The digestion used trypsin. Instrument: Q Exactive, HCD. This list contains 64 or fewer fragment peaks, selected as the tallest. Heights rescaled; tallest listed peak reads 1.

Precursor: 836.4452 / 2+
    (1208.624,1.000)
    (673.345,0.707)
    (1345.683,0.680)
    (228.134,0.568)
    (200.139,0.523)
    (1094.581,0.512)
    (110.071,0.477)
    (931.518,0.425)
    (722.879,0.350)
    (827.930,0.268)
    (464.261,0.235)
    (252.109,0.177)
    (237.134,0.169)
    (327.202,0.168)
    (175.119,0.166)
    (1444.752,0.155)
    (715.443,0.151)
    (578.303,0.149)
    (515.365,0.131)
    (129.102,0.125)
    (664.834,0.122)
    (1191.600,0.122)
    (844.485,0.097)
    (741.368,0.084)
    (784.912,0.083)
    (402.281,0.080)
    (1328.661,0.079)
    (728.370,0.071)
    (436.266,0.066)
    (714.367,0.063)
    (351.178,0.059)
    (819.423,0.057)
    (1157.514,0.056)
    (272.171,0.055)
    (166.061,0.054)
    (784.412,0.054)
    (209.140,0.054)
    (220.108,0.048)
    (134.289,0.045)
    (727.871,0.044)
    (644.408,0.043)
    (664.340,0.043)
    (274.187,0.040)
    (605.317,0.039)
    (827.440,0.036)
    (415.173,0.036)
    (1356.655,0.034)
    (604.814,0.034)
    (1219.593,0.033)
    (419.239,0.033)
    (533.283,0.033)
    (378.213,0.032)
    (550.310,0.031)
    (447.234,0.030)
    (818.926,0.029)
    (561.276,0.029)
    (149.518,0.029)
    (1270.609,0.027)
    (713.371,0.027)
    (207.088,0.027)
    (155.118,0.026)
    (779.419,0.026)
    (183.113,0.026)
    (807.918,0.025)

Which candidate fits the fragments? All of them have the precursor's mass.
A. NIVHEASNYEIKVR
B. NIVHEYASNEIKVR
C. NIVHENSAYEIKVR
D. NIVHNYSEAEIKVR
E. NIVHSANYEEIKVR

Option D. b and y ion matches: 18 for A, 17 for B, 17 for C, 23 for D and 17 for E.

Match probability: 0.99
Interpreted peaks:
110.071 → H immonium
175.119 → y1
200.139 → a2
209.140 → int. VH-CO
228.134 → b2
237.134 → int. VH
252.109 → int. HN
274.187 → y2
327.202 → b3
351.178 → int. VHN
402.281 → y3
415.173 → int. HNY
436.266 → a4
447.234 → b4-NH3
464.261 → b4
515.365 → y4
550.310 → a5
561.276 → b5-NH3
578.303 → b5
604.814 → y10²⁺
605.317 → y10²⁺ M+1
644.408 → y5
664.340 → y11-H2O²⁺
664.834 → y11-NH3²⁺
673.345 → y11²⁺
713.371 → a6
714.367 → y12-NH3²⁺
715.443 → y6
722.879 → y12²⁺
741.368 → b6
779.419 → y13²⁺
827.440 → prec-H2O²⁺
827.930 → prec-NH3²⁺
844.485 → y7
931.518 → y8
1094.581 → y9
1157.514 → b10
1191.600 → y10-NH3
1208.624 → y10
1270.609 → b11
1328.661 → y11-NH3
1345.683 → y11
1444.752 → y12